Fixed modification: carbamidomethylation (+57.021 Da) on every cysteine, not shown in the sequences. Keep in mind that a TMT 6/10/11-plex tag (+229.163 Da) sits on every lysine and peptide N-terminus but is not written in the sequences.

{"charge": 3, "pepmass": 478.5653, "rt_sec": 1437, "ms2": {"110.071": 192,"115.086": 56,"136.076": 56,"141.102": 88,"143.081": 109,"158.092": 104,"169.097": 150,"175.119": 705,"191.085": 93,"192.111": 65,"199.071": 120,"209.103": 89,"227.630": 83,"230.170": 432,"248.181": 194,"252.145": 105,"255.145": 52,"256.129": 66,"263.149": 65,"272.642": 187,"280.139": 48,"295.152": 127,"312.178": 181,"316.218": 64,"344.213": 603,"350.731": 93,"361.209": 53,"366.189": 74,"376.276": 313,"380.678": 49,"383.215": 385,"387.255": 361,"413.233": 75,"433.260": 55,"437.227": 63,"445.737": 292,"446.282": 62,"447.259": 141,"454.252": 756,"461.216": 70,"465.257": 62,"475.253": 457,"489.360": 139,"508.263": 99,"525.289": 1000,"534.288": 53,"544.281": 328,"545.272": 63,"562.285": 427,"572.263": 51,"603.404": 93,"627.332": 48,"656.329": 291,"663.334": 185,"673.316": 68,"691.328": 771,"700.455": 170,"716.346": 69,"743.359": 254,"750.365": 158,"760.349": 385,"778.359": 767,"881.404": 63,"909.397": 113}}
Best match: NMSESMAAAHR, probability 0.99
Elemental formula: C54[13C]4H97N18[15N]O19S2; Monoisotopic mass: 1432.6754 Da; Error: -0.9 ppm; Bonds covered: 10 of 10; Order not shown by the fragments: none
Annotated peaks: 110.071 imm(H), 115.086 int(AA-CO), 143.081 int(AA), 158.092 y_1-NH3, 175.119 y_1, 192.111 y_3 2+, 209.103 int(AH), 227.630 y_4 2+, 230.170 intact tag, 263.149 y_5 2+, 280.139 int(AAH), 295.152 y_2-NH3, 312.178 y_2, 316.218 a_1, 344.213 b_1, 366.189 y_3-NH3, 383.215 y_3, 437.227 y_4-NH3, 447.259 a_2, 454.252 y_4, 475.253 b_2, 508.263 y_5-NH3, 525.289 y_5, 534.288 a_3, 562.285 b_3, 656.329 y_6, 663.334 a_4, 673.316 b_4-H2O, 691.328 b_4, 743.359 y_7, 750.365 a_5, 760.349 b_5-H2O, 778.359 b_5, 881.404 a_6, 909.397 b_6

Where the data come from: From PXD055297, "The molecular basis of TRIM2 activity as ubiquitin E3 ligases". Species in the dataset: Homo sapiens and Mus musculus. The study identifies ubiquitination substrates of the E3 ligase TRIM2 with ubiquitin-specific proximity labelling and TMT proteomics in transfected HEK293-T cells, maps TMEM106B ubiquitination sites and interactors, and profiles the full proteome of wild type versus TRIM2/TRIM3 double knockout mouse stem cell-derived neurons. Conditions of this sample: method: TMT isobaric labelling, high pH reversed-phase fractionation, nanoLC-MS/MS DDA; fraction: fraction 7. Protease used: trypsin. Ion dissociation was performed by HCD.